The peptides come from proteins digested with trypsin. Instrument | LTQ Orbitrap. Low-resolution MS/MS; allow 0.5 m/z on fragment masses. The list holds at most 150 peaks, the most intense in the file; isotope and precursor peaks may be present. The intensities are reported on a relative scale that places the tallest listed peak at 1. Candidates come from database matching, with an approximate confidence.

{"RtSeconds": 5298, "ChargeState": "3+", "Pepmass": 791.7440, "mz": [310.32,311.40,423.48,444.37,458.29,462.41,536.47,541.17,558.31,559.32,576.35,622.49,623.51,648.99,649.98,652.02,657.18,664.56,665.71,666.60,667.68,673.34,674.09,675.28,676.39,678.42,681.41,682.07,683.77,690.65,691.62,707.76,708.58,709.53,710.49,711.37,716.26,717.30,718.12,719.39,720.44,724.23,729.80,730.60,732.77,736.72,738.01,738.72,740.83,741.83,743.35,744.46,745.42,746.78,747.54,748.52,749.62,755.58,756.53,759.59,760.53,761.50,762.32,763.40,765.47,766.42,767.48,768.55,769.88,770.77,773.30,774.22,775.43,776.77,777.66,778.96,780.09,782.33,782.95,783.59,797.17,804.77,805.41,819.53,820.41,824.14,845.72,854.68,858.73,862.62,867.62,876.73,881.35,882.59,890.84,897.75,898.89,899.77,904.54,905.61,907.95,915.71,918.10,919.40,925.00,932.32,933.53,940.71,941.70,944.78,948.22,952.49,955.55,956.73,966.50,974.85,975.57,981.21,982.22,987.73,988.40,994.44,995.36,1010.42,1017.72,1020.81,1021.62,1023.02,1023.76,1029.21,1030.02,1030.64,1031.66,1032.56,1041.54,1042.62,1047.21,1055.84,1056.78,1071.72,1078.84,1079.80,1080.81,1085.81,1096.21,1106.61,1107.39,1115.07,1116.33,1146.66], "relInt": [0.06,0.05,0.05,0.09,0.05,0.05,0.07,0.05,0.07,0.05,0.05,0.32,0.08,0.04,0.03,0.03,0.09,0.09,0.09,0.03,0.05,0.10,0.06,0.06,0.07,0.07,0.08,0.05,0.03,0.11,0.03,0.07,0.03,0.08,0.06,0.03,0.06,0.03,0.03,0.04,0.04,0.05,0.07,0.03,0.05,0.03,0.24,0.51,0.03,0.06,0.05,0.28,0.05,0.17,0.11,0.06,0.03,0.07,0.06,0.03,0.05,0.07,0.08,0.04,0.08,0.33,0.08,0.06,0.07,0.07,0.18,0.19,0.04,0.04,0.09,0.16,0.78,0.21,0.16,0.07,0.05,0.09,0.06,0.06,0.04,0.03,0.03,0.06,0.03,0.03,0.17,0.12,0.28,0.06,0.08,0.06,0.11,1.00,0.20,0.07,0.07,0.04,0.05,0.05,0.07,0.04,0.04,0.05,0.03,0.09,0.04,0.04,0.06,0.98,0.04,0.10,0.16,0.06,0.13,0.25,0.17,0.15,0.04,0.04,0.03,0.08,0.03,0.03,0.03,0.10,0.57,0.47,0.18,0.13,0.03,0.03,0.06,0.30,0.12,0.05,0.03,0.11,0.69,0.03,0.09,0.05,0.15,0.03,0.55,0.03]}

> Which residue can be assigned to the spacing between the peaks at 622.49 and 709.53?
A difference of 87.04 is observed; it matches serine (S), residue mass 87.03.

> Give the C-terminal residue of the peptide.
R, arginine.

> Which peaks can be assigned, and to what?
y5 622.49, y6 709.53, y7 766.42, y8 881.35, y9 994.44, y16++ 899.77, y17++ 956.73, y18++ 1030.02, y19++ 1080.81, y20++ 1116.33, b6 576.35, b13++ 690.65, b15++ 804.77, b17++ 876.73, b14-H2O++ 738.01, b17-H2O++ 867.62, b7 or y12++ 673.34, y5 13C 623.51, y7 13C 767.48, y9 13C 995.36

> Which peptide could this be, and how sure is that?
AAATFNPELITHILDGSPENTR[Label:13C(6)]
ID confidence: 99%
Not ruled out: none close

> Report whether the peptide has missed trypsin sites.
No missed cleavages.

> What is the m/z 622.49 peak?
The ion y5 accounts for m/z 622.49: the last 5 residues (PENTR), charge 1+.

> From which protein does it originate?
Peroxisomal acyl-coenzyme A oxidase 1 (Acox1, Q9R0H0), residues 10 to 31; the same sequence is also encoded elsewhere (other genes: 1).

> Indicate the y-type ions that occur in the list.
y5, y6, y7, y8, y9, y16, y17, y18, y19 and y20.